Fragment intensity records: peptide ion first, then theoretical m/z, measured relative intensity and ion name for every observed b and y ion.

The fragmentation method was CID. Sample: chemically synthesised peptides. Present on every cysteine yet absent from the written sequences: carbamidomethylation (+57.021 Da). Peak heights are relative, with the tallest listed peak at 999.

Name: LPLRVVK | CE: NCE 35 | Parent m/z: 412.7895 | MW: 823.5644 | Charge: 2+
147.113 / 90 y(1)
211.144 / 40 b(2)
240.668 / 10 b(4)++
246.181 / 30 y(2)
290.202 / 20 b(5)++
307.721 / 20 y(5)++
324.228 / 20 b(3)
339.737 / 50 b(6)++
345.250 / 20 y(3)
356.247 / 999 y(6)++
480.329 / 30 b(4)
501.351 / 50 y(4)
579.398 / 90 b(5)
614.435 / 170 y(5)
678.466 / 350 b(6)
711.488 / 140 y(6)

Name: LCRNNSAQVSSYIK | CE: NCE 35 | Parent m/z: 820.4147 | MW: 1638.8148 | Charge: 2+
260.197 / 91 y(2)
408.693 / 45 b(7)++
412.729 / 91 y(7)++
423.260 / 182 y(3)
430.223 / 182 b(3)
472.722 / 136 b(8)++
510.292 / 227 y(4)
522.256 / 182 b(9)++
544.266 / 182 b(4)
565.772 / 45 b(10)++
597.324 / 590 y(5)
605.807 / 45 y(11)++
609.288 / 136 b(11)++
658.309 / 272 b(5)
683.857 / 91 y(12)++
690.820 / 227 b(12)++
696.393 / 454 y(6)
745.341 / 545 b(6)
747.362 / 272 b(13)++
763.873 / 272 y(13)++
824.451 / 45 y(7)
895.488 / 182 y(8)
944.437 / 636 b(8)
982.520 / 227 y(9)
1043.505 / 999 b(9)
1096.563 / 136 y(10)
1130.537 / 409 b(10)
1210.606 / 136 y(11)
1217.569 / 272 b(11)
1366.707 / 45 y(12)
1380.632 / 772 b(12)
1493.717 / 681 b(13)

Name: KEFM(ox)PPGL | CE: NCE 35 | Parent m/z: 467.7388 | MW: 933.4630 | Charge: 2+
258.145 / 10 b(2)
286.176 / 50 y(3)
373.681 / 20 b(6)++
383.229 / 999 y(4)
402.191 / 90 b(7)++
405.213 / 80 b(3)
530.264 / 80 y(5)
552.249 / 729 b(4)
649.301 / 60 b(5)
677.333 / 30 y(6)
803.376 / 90 b(7)

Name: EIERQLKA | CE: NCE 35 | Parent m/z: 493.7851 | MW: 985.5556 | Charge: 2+
218.150 / 235 y(2)
243.134 / 59 b(2)
372.177 / 118 b(3)
385.214 / 176 b(6)++
429.264 / 235 y(7)++
449.261 / 999 b(7)++
459.293 / 353 y(4)
528.278 / 118 b(4)
615.394 / 118 y(5)
656.336 / 235 b(5)
744.436 / 176 y(6)
769.420 / 705 b(6)